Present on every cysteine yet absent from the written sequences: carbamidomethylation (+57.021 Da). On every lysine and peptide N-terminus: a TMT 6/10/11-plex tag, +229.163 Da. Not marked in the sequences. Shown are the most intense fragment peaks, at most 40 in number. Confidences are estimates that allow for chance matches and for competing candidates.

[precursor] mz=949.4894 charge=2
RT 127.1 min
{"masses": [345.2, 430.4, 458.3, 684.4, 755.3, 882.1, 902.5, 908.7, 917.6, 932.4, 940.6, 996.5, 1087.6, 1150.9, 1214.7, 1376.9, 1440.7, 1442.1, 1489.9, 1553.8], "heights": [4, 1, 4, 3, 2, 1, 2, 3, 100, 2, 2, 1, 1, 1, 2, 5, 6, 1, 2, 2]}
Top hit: DLPEAFGQLM[Oxidation]NVYR (90%)
Theoretical neutral mass: 1896.9607 Da
Precursor error: +1.9 ppm
Intensity explained: 18%
Cleavages seen: 5 of 13
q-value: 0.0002
Taxon: Paratrimastix pyriformis
Measured neutral mass: 1896.964 Da
Residues whose order the peaks leave open: P3-E4, A5-F6, G7-Q8, L9-R14
Fragment matches: 345.2 b1, 430.4 a2, 458.3 b2, 684.4 b4, 902.5 b6, 940.6 precursor-H2O 2+, 996.5 y8, 1087.6 b8, 1440.7 y12, 1553.8 y13

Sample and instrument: Biological source: Paratrimastix pyriformis. Conditions of this sample: material: cells; tmt channels: differential centrifugation subcellular fractions (LOPIT). Protein digestion was performed with trypsin. Spectra were acquired by CID fragmentation; the instrument was Orbitrap Fusion. Fragment m/z values are accurate only to about 0.5.